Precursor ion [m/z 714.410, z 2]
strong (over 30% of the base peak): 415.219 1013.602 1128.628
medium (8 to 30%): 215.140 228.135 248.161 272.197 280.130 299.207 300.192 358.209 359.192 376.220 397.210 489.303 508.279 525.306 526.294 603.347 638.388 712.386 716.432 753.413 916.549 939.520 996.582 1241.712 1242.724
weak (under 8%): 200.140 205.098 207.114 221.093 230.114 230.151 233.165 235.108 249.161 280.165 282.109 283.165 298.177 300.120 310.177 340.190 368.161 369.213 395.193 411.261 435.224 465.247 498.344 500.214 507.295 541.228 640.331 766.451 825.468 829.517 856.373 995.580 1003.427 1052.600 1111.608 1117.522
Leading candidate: K[Carboxymethyl]LDPSLLNIQTK [70%]; else other [30%]
Observed mass: 1426.805 Da
Identified fragments: 248.161 = y2, 376.220 = y3, 489.303 = y4, 603.347 = y5, 716.432 = y6, 829.517 = y7, 916.549 = y8, 1013.602 = y9, 1128.628 = y10, 1241.712 = y11, 300.192 = b2, 415.219 = b3, 712.386 = b6, 825.468 = b7, 939.520 = b8, 1052.600 = b9, 230.151 = y2-H2O, 358.209 = y3-H2O, 359.192 = y3-NH3, 996.582 = y9-NH3, 1111.608 = y10-NH3, 283.165 = b2-NH3, 397.210 = b3-H2O, 272.197 = a2, 200.140 = LN-CO internal, 228.135 = LN internal, 230.114 = QT internal, 280.165 = PSL-H2O internal, 282.109 = DPS-H2O internal, 298.177 = PSL internal, 300.120 = DPS internal, 411.261 = PSLL internal, 525.306 = PSLLN internal, 638.388 = PSLLNI internal, 1242.724 = y11 13C

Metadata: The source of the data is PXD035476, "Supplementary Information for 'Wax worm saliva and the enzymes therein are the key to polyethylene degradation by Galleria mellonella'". Biological source: Galleria mellonella. Recorded for this sample: material: saliva; time: larva; medium: beeswax. Digested with trypsin. The experiment used Q Exactive HF as its mass spectrometer.